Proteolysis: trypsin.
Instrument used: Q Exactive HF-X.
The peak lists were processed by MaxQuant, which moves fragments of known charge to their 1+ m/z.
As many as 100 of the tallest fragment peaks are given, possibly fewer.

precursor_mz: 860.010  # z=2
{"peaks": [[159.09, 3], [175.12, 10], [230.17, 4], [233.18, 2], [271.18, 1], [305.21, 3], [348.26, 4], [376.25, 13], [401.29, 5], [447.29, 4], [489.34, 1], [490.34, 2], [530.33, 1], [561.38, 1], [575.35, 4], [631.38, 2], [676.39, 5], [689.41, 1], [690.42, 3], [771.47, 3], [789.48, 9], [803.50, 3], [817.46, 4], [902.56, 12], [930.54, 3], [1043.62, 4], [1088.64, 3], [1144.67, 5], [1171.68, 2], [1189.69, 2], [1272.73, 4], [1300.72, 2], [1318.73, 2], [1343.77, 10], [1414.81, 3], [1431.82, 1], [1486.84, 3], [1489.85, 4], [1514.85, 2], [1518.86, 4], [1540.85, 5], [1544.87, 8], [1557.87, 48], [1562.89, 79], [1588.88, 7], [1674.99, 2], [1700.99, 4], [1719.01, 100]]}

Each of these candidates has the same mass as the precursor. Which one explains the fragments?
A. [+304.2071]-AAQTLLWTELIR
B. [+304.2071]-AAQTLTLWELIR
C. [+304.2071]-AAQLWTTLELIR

Select A ([+304.2071]-AAQTLLWTELIR). Count the b and y ions that match: 20 for A, 16 for B and 12 for C.

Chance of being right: 0.99
Marked peaks:
mz,ion
159.09,imm(W)
175.12,y1
271.18,y2-NH3
305.21,tag ion
348.26,a1
376.25,b1
401.29,y3
447.29,b2
530.33,y4
575.35,b3
631.38,y5
676.39,b4
771.47,b5-H2O
789.48,b5
817.46,y6
902.56,b6
930.54,y7
1043.62,y8
1088.64,b7
1144.67,y9
1171.68,b8-H2O
1189.69,b8
1272.73,y10
1300.72,b9-H2O
1318.73,b9
1343.77,y11
1431.82,b10
1719.01,prec